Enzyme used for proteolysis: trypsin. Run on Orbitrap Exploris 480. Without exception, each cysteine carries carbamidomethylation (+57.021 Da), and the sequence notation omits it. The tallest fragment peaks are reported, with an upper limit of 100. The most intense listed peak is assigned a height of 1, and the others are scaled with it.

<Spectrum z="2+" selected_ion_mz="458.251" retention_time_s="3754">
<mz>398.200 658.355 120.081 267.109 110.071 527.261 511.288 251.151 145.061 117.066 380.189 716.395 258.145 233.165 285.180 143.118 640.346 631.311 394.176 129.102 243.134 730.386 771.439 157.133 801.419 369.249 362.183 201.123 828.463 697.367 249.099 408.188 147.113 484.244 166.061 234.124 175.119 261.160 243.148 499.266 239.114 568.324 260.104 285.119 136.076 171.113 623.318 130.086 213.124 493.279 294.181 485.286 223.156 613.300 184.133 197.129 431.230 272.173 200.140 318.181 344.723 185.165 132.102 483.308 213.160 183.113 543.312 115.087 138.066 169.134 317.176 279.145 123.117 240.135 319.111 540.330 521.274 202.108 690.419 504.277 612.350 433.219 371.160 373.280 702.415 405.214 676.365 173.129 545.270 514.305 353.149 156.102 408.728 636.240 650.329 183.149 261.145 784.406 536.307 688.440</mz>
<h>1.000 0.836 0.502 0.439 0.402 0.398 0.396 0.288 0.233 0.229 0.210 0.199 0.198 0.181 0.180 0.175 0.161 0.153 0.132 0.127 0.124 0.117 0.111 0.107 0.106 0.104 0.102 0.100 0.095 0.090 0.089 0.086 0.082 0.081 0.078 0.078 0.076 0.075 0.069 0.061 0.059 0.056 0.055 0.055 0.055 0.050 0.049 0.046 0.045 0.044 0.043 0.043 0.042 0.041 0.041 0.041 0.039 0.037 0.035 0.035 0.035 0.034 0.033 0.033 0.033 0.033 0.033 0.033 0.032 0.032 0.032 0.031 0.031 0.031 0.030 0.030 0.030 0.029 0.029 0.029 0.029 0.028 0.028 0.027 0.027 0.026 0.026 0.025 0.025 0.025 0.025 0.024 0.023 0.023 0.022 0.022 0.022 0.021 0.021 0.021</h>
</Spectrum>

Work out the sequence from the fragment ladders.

In neutral form, the 2+ precursor at m/z 458.251 has a mass of 914.487 Da.

y ladder from the C-terminus, baseline water + proton = 19.018:
y1 132.102: +113.084 = L/I
y2 261.145: +129.043 = E
y3 398.200: +137.055 = H
y4 511.288: +113.088 = L/I
y5 658.355: +147.067 = F
y6 771.439: +113.084 = L/I
y7 828.463: +57.024 = G
Going from the last y ion to the whole peptide (MH+): 87.03 = S

The b series is read from the N-terminus and starts from a proton (1.007):
b2 145.061: +144.054 = possibly G + S (order not shown)
b3 258.145: +113.084 = L/I
b4 405.214: +147.069 = F
b? 784.406: +379.192 = a stretch of undetermined residues
Beyond the last b ion, up to the whole peptide (MH+, less water): 113.08 = L/I

The spectrum is assigned to SGLFIHEL, calculated mass 914.486 Da. The steps do not tell L from I, so the letters chosen there are not shown by the ladders.

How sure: 0.99
Fragment ions:
110.07,Imm-H
117.07,a2
120.08,Imm-F
132.10,y1
143.12,int GL-CO
145.06,b2
171.11,int GL
223.16,int IH-CO
233.17,int LF-CO
239.11,int HE-CO
240.14,b3-H2O
243.13,y2-H2O
249.10,int HE-H2O
251.15,int IH
258.15,b3
261.15,y2
261.16,int LF
267.11,int HE
318.18,int GLF
380.19,y3-H2O
398.20,y3
405.21,b4
493.28,y4-H2O
511.29,y4
527.26,int FIHE
640.35,y5-H2O
658.36,y5
771.44,y6
784.41,b7
828.46,y7